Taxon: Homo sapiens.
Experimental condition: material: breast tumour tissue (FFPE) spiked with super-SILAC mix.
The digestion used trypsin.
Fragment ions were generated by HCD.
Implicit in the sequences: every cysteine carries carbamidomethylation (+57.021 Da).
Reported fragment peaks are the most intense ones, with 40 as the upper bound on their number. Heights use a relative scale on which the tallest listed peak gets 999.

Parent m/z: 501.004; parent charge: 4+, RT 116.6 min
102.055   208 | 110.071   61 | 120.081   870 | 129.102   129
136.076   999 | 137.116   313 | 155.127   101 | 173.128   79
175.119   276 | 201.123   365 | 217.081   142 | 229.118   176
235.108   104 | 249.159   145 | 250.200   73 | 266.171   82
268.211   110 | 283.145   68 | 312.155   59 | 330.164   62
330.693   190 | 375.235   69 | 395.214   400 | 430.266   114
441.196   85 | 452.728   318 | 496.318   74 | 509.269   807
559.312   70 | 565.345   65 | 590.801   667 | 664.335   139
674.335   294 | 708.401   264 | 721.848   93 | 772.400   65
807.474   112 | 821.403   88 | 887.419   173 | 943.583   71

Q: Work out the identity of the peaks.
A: immonium E = 102.055, immonium F = 120.081, immonium Y = 136.076, internal SL-CO = 173.128, y1 = 175.119, internal SL = 201.123, internal LD = 229.118, y4^2 = 266.171, internal SLE-H2O = 312.155, internal SLE = 330.164, y5^2 = 330.693, y3 = 375.235, y6^2 = 395.214, b4 = 430.266, y7^2 = 452.728, y8^2 = 509.269, b5 = 559.312, y9^2 = 590.801, y10^2 = 664.335, b6 = 674.335, y11^2 = 721.848, y6-NH3 = 772.400, b7 = 821.403, y7-NH3 = 887.419

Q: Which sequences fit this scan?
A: KTSLEDFYLDEERTVR
Probability correct: 0.99

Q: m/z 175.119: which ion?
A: m/z 175.119: y1, the last residue (R), charge 1+.

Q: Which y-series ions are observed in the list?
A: y1, y3, y4, y5, y6, y7, y8, y9, y10 and y11.

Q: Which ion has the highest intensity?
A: m/z 136.076 is assigned as immonium Y, that is, the immonium ion of tyrosine.

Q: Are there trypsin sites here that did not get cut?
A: 2, C-terminal to K1 and R13.